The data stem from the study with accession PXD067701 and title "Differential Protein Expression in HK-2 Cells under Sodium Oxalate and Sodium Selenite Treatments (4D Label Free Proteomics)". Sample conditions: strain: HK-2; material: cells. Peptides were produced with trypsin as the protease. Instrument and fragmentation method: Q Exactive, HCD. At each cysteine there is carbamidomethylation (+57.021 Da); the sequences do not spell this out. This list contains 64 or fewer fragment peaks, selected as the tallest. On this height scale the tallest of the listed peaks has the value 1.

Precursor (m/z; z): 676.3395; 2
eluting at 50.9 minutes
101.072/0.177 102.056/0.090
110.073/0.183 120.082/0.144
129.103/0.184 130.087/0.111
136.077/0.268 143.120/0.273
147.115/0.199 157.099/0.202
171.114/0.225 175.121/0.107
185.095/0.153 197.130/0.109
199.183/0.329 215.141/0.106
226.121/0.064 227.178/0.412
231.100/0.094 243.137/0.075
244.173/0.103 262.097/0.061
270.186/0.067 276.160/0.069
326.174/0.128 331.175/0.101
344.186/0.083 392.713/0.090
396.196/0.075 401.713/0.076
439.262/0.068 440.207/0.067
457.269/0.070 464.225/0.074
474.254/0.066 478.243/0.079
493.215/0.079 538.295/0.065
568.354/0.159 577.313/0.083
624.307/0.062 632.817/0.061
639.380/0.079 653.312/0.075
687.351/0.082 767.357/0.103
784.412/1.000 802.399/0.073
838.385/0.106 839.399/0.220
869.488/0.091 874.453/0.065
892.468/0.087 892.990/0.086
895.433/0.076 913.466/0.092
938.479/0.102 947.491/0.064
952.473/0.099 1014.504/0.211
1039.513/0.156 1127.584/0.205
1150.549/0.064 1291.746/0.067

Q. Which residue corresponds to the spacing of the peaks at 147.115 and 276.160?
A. Spacing 129.045 -> glutamate (E), residue mass 129.043.

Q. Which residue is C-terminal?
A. It is lysine (K).

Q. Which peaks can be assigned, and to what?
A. 147.115 [y1] | 276.160 [y2] | 538.295 [y4] | 653.312 [y5] | 839.399 [y6] | 938.479 [y7] | 1039.513 [y8] | 632.817 [y10^2] | 185.095 [b2] | 129.103 [y1-H2O] | 130.087 [y1-NH3] | 1150.549 [y9-NH3] | 624.307 [y10-NH3^2] | 396.196 [b4-H2O] | 157.099 [a2] | 101.072 [imm Q] | 102.056 [imm E] | 136.077 [imm Y]

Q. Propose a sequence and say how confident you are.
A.
1. SPQTVWDYVEK [secure]